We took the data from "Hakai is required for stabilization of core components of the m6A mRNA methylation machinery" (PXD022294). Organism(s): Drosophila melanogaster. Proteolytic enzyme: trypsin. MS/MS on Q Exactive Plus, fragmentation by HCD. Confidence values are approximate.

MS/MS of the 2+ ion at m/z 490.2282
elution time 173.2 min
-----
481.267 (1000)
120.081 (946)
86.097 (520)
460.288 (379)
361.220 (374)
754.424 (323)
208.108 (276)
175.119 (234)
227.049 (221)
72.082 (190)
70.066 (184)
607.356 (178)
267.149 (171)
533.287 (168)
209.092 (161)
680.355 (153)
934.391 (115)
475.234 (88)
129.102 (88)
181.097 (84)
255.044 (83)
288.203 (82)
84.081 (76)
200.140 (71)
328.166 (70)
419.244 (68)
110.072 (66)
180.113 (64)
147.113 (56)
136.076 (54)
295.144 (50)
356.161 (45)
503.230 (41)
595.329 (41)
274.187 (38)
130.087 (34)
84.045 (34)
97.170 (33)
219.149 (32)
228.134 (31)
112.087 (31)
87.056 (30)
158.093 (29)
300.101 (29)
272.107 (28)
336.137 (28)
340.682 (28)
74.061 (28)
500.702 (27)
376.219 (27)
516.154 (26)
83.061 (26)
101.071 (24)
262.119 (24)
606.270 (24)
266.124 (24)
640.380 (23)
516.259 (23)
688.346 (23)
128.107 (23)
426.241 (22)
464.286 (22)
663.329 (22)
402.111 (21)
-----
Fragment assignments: {"Imm-L/I": 86.097, "Imm-N": 87.056, "Imm-R-NH3": 112.087, "Imm-F": 120.081, "y1-NH3": 158.093, "y1": 175.119, "y4 2+": 267.149, "a2": 272.107, "y2": 288.203, "b2": 300.101, "y5 2+": 340.682, "y3": 419.244, "y4-NH3": 516.259, "y4": 533.287, "y5-NH3": 663.329, "y5": 680.355}
Matches: {"C(nem)AFNMLR": "98%"}
PTMs: N-ethylmaleimide on C1 | Elemental formula: C42H66N12O11S2 | Share of listed intensity explained: 34% | Bond coverage: 5 of 6 | Organism: Drosophila melanogaster | Precursor neutral mass: 978.442 Da